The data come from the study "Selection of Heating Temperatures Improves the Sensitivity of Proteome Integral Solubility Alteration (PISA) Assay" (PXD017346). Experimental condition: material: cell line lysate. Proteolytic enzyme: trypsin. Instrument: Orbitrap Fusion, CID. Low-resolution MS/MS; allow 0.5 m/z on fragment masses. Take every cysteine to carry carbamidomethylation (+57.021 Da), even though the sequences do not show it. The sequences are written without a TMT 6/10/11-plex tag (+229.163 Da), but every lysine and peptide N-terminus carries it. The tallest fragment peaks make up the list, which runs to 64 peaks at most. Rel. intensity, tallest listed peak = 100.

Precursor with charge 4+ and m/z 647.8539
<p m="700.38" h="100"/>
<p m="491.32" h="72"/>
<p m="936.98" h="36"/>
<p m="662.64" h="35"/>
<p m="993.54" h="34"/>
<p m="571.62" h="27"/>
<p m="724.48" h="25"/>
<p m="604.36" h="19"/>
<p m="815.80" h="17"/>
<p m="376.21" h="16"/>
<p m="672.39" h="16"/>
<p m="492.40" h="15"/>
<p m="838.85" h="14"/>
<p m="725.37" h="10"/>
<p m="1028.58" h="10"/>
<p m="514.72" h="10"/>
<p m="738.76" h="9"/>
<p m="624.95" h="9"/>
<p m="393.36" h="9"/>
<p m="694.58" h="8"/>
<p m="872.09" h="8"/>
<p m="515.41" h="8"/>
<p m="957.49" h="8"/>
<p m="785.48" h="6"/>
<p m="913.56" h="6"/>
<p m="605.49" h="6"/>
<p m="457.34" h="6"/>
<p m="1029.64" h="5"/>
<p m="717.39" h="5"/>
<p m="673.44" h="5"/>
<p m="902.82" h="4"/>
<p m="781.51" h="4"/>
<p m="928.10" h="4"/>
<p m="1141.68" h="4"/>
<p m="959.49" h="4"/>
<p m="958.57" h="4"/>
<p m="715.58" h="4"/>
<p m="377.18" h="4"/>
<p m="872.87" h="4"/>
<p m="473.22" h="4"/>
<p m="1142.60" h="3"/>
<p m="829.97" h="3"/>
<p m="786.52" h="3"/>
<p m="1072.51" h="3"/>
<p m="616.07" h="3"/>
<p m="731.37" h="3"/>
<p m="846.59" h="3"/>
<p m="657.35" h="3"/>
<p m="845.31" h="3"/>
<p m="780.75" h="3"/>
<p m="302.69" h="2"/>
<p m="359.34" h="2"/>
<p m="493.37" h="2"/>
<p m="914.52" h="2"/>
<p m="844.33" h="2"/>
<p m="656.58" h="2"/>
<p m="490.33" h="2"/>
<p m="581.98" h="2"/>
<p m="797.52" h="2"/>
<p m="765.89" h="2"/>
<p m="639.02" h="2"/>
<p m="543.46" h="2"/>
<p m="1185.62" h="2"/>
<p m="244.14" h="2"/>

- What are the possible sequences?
  IEAELQDICNDVLELLDK
Conf.: 99%

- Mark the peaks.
  491.32 [y2] | 571.62 [b8²⁺] | 724.48 [y10²⁺] | 604.36 [y3] | 815.80 [b12²⁺] | 376.21 [y1] | 672.39 [b4] | 492.40 [y2 M+1] | 838.85 [y12²⁺] | 1028.58 [b7] | 514.72 [b7²⁺] | 393.36 [b5²⁺] | 872.09 [b13²⁺] | 515.41 [a3] | 785.48 [b5] | 913.56 [b6] | 605.49 [y3 M+1] | 1029.64 [b7 M+1] | 673.44 [b4 M+1] | 1141.68 [b8] | 377.18 [y1 M+1] | 473.22 [y2-H2O] | 1142.60 [b8 M+1] | 786.52 [b5 M+1] | 846.59 [y5] | 302.69 [y3²⁺] | 914.52 [b6 M+1] | 765.89 [b11²⁺] | 543.46 [b3]

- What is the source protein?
  14-3-3 protein beta/alpha (YWHAB, P31946), residues 88 to 105.

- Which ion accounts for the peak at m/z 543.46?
  What appears at m/z 543.46 is b3, namely the first 3 residues (IEA), charge 1+.

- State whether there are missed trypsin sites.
  None.

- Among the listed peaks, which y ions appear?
  y1, y2, y3, y5, y10 and y12.